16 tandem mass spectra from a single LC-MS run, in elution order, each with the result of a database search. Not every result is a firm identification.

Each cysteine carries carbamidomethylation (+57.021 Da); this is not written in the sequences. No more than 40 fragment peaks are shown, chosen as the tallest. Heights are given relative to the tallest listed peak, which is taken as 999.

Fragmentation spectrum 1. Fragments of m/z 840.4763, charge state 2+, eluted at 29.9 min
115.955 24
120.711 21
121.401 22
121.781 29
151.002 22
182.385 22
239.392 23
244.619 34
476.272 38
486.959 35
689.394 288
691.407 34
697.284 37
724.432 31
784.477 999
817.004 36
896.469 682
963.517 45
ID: not identified

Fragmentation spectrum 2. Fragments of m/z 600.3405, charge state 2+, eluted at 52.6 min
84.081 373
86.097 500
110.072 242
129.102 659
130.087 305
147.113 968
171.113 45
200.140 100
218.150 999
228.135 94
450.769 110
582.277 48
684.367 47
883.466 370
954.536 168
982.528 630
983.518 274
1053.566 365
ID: LGELRDQAVAK
How sure: 95%
Peaks accounted for: 147.11 -> y1 +K | 218.15 -> y2 +A | 450.77 -> y8++ | 171.11 -> b2 +LG | 684.37 -> b6 | 883.47 -> b8 +QA | 982.53 -> b9 +V | 1053.57 -> b10 +A | 129.10 -> y1-H2O | 130.09 -> y1-NH3 | 200.14 -> y2-H2O | 954.54 -> a9 | 84.08 -> immonium K-NH3 | 86.10 -> immonium L/I

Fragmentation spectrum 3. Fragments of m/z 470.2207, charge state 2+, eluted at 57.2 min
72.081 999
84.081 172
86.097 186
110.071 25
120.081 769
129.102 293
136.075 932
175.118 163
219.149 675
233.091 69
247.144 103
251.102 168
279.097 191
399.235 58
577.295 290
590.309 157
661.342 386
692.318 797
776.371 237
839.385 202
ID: YDAGMQVR
How sure: 90%
Peaks accounted for: 175.12 -> y1 +R | 590.31 -> y5 | 661.34 -> y6 +A | 776.37 -> y7 +D | 279.10 -> b2 +YD | 251.10 -> a2 | 72.08 -> immonium V | 136.08 -> immonium Y

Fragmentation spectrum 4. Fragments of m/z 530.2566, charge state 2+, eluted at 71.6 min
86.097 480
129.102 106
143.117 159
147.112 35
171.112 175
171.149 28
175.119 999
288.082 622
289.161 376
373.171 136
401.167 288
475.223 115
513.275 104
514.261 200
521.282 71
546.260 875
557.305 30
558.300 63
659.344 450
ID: GLDLDEQNR
How sure: 40%
Could also be: GLDDLEQNR 15%
The order of two neighbouring residues is in doubt.
Peaks accounted for for the first candidate: 175.12 -> y1 +R | 289.16 -> y2 +N | 546.26 -> y4 +EQ | 171.11 -> b2 +GL | 143.12 -> a2 | 86.10 -> immonium L/I

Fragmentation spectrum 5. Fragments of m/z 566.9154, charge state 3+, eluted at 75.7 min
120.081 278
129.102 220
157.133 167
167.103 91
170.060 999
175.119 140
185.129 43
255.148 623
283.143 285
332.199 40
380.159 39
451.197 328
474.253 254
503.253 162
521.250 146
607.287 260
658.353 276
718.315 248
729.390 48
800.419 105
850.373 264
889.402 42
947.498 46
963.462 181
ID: unassigned

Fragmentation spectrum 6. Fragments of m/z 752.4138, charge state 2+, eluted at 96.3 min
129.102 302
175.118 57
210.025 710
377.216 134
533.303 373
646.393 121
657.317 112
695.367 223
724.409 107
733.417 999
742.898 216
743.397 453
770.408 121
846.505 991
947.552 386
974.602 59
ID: none found

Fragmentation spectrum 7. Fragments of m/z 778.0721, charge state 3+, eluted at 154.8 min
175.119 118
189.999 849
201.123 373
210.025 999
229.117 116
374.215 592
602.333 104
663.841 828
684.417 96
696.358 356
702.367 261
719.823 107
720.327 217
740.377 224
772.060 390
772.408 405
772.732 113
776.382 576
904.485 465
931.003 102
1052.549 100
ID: unassigned

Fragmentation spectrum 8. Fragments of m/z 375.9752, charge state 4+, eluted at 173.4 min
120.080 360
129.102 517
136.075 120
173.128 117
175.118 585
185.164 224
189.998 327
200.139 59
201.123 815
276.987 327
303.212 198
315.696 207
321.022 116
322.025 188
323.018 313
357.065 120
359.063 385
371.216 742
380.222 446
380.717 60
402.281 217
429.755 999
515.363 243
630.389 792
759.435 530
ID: no peptide assigned

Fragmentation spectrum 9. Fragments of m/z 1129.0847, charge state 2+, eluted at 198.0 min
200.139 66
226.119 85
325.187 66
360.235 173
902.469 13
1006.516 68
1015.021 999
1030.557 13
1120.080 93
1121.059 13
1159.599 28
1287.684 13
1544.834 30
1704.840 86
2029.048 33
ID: NIPQVCGSLKEALEELDKGR with an M+1 precursor
How sure: 60%
Could also be: DIPQVCGSLKEALEELDKGR 30%
More than one peptide fits the precursor and some of the fragments.
Peaks accounted for for the first candidate: 360.24 -> y3 +KGR | 1030.56 -> y9 | 1159.60 -> y10 +E | 1287.68 -> y11 +K | 1544.83 -> y14 +GSL | 1704.84 -> y15 +C | 902.47 -> y16++ +V | 2029.05 -> y18 +PQ | 1015.02 -> y18++ | 325.19 -> b3 +NIP | 1006.52 -> y18-NH3++ | 200.14 -> a2 | 1120.08 -> prec-NH3++ | 226.12 -> internal PQ

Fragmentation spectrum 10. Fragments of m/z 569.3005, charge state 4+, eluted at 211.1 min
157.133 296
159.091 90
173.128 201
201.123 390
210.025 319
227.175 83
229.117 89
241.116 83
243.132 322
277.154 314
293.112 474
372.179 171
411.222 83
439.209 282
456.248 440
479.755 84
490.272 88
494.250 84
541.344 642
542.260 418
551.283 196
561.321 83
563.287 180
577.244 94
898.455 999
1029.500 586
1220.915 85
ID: unassigned

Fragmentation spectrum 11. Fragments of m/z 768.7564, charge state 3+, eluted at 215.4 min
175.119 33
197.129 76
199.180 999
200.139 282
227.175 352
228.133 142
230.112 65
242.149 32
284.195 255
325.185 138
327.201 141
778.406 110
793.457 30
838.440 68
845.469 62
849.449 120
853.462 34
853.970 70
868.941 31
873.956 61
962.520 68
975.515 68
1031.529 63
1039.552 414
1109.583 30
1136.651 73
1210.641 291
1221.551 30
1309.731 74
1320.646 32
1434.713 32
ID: unknown

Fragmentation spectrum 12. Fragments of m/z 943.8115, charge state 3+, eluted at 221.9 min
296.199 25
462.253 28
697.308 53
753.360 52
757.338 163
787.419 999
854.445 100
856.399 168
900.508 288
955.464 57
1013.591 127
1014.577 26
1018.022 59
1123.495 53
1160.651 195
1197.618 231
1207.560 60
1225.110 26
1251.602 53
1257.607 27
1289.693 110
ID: GVEEQDVVVQVDNQEFLLPIDSIDK with an M+1 precursor
How sure: 70%
Could also be: GVEEQDVVVQVDDQEFLLPIDSIDK 20%
More than one peptide fits the precursor and some of the fragments.
Peaks accounted for for the first candidate: 462.25 -> y4 | 787.42 -> y7 +PID | 900.51 -> y8 +L | 1013.59 -> y9 +L | 1160.65 -> y10 +F | 1289.69 -> y11 +E | 757.34 -> b7 | 856.40 -> b8 +V | 955.46 -> b9 +V

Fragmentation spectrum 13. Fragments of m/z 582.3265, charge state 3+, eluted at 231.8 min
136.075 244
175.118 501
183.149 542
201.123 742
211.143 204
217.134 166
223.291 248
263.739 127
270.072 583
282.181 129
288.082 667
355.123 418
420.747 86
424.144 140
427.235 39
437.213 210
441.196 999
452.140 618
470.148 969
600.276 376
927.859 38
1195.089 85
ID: no confident match

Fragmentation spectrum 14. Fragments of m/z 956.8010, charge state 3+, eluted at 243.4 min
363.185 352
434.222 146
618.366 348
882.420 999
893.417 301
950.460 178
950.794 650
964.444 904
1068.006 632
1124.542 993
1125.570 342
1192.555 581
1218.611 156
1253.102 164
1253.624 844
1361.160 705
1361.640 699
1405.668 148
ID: no peptide assigned

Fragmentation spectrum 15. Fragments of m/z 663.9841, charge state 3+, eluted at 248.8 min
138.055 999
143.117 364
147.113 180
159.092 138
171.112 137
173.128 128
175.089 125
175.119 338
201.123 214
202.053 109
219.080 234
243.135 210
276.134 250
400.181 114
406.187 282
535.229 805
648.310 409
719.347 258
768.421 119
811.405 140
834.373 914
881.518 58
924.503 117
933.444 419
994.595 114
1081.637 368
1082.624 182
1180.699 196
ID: unassigned

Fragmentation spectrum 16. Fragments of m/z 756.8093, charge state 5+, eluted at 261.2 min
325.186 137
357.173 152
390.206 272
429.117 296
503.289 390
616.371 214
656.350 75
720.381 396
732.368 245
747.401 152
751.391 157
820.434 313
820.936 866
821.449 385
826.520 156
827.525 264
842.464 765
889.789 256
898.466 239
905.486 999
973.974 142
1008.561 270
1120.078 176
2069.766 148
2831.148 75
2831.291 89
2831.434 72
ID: unknown

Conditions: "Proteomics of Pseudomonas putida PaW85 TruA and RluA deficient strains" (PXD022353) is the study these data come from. Sampled organism(s): Pseudomonas putida KT2440. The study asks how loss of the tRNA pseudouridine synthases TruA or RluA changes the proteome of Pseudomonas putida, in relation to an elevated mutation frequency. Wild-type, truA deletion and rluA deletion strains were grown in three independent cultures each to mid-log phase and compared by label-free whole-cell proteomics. The protein sample was treated with trypsin for digestion. Mass spectrometer used: LTQ Orbitrap XL.